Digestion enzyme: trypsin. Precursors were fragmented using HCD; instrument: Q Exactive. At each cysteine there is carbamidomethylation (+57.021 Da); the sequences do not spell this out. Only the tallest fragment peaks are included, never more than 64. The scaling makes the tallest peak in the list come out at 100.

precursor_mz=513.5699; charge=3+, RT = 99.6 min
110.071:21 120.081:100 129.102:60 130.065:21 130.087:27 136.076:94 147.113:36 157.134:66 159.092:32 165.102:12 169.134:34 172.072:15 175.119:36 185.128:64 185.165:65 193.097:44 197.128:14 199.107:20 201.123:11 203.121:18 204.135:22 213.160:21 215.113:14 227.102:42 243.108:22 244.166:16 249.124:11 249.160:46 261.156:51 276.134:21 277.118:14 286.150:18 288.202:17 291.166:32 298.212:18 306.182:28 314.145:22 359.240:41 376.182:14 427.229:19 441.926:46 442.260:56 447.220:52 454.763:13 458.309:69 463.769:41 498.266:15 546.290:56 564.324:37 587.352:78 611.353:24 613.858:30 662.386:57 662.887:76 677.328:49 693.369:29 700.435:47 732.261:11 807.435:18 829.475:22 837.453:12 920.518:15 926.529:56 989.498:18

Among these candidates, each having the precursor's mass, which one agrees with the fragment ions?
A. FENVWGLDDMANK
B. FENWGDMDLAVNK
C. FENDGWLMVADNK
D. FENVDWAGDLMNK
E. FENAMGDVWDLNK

Candidate C.

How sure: almost certain, 99%
Ions assigned:
120.081: imm. F
129.102: y1-H2O
130.087: y1-NH3
147.113: y1
159.092: imm. W
249.124: a2
261.156: y2
277.118: b2
376.182: y3
447.220: y4
546.290: y5
677.328: y6
732.261: b6-NH3